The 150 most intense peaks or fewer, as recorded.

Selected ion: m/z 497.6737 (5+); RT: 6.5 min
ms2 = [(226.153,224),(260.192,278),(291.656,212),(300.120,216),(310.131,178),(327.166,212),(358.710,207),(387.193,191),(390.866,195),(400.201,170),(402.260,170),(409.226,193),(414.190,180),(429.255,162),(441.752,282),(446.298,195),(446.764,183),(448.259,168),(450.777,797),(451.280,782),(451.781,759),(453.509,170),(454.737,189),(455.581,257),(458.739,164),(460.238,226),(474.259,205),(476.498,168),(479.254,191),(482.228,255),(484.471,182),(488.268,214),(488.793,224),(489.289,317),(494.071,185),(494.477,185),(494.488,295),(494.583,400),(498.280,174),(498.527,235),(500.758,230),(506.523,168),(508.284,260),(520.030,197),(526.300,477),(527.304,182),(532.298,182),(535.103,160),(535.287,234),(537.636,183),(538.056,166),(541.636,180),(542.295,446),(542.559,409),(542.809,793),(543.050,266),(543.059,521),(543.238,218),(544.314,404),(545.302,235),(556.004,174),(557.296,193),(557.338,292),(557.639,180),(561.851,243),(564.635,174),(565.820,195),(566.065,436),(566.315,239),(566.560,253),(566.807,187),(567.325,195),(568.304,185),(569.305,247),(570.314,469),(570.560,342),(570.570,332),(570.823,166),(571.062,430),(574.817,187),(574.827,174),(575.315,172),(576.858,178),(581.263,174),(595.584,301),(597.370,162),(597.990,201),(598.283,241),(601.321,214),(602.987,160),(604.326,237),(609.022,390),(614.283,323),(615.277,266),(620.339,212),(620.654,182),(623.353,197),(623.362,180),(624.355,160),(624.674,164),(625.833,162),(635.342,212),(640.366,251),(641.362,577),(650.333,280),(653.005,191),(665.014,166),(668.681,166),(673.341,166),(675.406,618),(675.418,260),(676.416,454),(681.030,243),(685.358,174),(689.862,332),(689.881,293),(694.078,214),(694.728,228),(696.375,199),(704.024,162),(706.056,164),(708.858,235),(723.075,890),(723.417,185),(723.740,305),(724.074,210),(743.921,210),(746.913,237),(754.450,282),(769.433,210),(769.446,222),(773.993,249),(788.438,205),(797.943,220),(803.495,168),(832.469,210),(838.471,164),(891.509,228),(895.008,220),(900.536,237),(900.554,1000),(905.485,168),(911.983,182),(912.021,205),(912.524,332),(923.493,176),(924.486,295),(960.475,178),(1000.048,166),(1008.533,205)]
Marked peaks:
- y2 +LK, 260.192
- y4 +SV, 446.298
- y6 +TQ, 675.406
- y7 +K, 803.495
- y7++, 402.260
- y8 +P, 900.554
- y8++, 450.777
- y11++ +ELH, 640.366
- y16++, 912.021
- y19+++ +SEK, 723.075
- b16++, 905.485
- y5-NH3, 557.338
- b3-H2O, 300.120
- p-H2O^5, 494.071
- y8++ isotope, 451.280
- y8++ 2nd isotope, 451.781
- y16++ isotope, 912.524
Top candidate: STESEKSAKEKELHPKTQSVLK - 0.90
Modifications: none
Elemental formula: C106H182N30O38
Calculated mass: 2483.3231 Da
Error: +3.6 ppm
Share of listed intensity explained: 19%
Backbone bonds with an ion: 8 of 21
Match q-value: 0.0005
Species: Mus musculus
Precursor neutral mass: 2483.332 Da
Order not fixed by the main ion series: S1-E3, S4-K6, S7-K11, E12-H14, T17-Q18, S19-V20, L21-K22

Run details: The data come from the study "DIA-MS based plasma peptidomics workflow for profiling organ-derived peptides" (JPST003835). Sample source (organism): Mus musculus. Conditions of this sample: material: muscle; extract: endogenous peptide extract. Digestion enzyme: none used. MS used: timsTOF HT.